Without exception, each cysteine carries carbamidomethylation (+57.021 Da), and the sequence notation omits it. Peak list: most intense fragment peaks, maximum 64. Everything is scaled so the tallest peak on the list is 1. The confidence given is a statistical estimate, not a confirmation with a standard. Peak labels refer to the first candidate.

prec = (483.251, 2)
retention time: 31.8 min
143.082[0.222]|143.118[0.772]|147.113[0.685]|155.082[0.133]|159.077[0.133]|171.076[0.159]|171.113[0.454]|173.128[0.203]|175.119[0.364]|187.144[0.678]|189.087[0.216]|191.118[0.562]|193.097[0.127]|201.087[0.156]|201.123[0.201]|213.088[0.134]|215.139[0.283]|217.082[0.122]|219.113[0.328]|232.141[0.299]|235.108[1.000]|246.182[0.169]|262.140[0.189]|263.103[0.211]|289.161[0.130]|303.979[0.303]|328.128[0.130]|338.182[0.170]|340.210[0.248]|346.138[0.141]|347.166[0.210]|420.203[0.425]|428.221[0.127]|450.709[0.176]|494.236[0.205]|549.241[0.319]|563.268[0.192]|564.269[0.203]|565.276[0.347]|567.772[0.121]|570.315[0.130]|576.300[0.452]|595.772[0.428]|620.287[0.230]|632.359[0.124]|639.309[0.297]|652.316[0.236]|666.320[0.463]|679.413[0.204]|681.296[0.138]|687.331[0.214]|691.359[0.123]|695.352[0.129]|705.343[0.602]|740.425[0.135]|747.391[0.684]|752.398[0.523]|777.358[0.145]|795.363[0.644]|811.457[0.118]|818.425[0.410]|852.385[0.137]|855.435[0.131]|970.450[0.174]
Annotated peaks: y1 = 147.113; y2 = 246.182; y6 = 632.359; y7 = 747.391; y8 = 818.425; b2 = 219.113; y4-NH3++ = 215.139; a2 = 191.118
Top hit: FADEGTVVK (almost certain, 99%)
Share of listed intensity explained: 18%
Bonds covered: 5 of 8
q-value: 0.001
From protein: Putative E3 ubiquitin-protein ligase UBR7 (UBR7, A3KMX6)
Position in protein: 390-398
Taxon: Bos taurus

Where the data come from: The sample is from Bos taurus. Proteolysis: trypsin. For these measurements the instrument was Q Exactive and fragmentation was done by HCD.